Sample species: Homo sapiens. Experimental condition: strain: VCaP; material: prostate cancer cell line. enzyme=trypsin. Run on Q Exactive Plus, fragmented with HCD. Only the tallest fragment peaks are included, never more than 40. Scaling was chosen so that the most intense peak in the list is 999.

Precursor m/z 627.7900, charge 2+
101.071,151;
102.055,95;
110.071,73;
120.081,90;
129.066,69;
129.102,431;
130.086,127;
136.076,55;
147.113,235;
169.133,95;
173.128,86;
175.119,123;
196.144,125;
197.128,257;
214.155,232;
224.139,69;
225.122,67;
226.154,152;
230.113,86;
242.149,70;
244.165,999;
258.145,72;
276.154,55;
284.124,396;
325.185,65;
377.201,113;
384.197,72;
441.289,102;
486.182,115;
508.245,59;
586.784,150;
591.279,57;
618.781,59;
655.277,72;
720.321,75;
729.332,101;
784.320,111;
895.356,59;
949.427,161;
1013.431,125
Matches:
  QLTQEM[Oxidation]MTEK | 95%
Calculated monoisotopic mass: 1253.5632 Da | Error: +1.8 ppm | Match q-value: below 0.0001 | Organism: Homo sapiens | Neutral mass: 1253.565 Da | Order not shown by the fragments: Q1-L2, T3-Q4
Annotation:
mz,ion
129.102,y_1-H2O
147.113,y_1
214.155,a_2
949.427,y_8-CH4SO
101.071,a_1
130.086,y_1-NH3
1013.431,y_8
377.201,y_3
784.320,y_6
729.332,b_6-H2O
102.055,imm(E)
720.321,y_6-CH4SO
655.277,y_5
258.145,y_2-H2O
242.149,b_2
224.139,b_2-H2O
225.122,b_2-NH3
325.185,b_3-H2O
618.781,precursor-H2O²⁺
508.245,y_4
895.356,y_7-NH3
591.279,y_5-CH4SO
276.154,y_2